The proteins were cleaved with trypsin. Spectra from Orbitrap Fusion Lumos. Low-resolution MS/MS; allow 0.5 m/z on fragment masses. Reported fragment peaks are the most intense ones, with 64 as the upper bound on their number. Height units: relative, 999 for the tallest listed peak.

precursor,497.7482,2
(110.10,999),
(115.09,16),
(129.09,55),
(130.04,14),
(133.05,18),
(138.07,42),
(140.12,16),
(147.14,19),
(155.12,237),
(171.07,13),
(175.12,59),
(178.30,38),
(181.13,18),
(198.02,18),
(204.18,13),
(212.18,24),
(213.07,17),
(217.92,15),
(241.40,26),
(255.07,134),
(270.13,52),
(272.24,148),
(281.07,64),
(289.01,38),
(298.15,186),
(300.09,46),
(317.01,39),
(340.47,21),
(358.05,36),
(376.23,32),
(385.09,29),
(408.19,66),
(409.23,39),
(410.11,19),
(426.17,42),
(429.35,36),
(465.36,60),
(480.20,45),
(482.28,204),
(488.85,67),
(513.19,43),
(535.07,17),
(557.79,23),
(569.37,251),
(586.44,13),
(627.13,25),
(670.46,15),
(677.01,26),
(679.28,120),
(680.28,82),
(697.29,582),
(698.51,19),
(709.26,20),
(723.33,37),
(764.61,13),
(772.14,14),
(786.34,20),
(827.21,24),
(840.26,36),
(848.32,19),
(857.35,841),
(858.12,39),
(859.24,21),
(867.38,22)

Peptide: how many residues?
The peptide has 8 residues.

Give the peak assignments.
175.12 = y1 | 255.07 = y2-NH3 | 270.13 = a2 | 272.24 = y2 | 298.15 = b2 | 408.19 = b3-H2O | 426.17 = b3 | 429.35 = y7^2 | 465.36 = y4-NH3 | 482.28 = y4 | 488.85 = precursor-H2O^2 | 513.19 = b4 | 569.37 = y5 | 697.29 = y6 | 723.33 = b6 | 857.35 = y7

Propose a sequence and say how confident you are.
HC(cam)QSPLPR (confidence 0.99)

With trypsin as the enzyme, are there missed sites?
No missed cleavages.

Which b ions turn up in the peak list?
b2, b3, b4 and b6.

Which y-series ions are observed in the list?
y1, y2, y4, y5, y6 and y7.